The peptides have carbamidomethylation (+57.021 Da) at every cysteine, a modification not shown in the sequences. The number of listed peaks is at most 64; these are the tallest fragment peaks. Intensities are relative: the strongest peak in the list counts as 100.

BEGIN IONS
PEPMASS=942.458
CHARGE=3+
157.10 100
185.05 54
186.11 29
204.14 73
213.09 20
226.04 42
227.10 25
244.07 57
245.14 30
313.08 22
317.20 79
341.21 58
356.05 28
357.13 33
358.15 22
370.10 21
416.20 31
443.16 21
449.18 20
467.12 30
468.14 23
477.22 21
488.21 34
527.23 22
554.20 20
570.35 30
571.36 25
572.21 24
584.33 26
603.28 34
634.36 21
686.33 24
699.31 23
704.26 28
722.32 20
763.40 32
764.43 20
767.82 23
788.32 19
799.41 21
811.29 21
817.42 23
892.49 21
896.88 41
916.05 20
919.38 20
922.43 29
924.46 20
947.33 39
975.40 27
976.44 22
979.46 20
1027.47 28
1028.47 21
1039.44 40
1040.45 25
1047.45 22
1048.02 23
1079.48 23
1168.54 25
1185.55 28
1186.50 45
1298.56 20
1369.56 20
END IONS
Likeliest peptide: ALSDGPQSLTPDKFDTLM(+15.99)EEM(+15.99)AVIGK
ID confidence: 90%
From protein: 3-deoxy-D-arabinoheptulosonate-7-phosphate synthase (Tery_0171, Q11A11) | Protein positions: 315-340 | Taxon: Trichodesmium erythraeum | Measured neutral mass: 2824.352 Da
Peak annotations:
157.10	a2
185.05	b2
204.14	y2
244.07	a3 or y5(2+)
317.20	y3
416.20	y4
634.36	y6
763.40	y7
764.43	y7 isotope
892.49	y8
979.46	y17(2+)
1039.44	y9
1040.45	y9 isotope
1079.48	y19(2+)

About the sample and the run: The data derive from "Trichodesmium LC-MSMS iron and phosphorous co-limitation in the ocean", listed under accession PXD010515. Species: Trichodesmium erythraeum IMS101. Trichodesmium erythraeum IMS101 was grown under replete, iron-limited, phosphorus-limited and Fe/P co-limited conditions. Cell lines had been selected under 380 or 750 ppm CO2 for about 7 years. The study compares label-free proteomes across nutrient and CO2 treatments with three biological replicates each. Recorded for this sample: strain: IMS101. Enzyme: trypsin. Spectra were acquired on Orbitrap Fusion. MS2 resolution: low (0.5 m/z tolerance).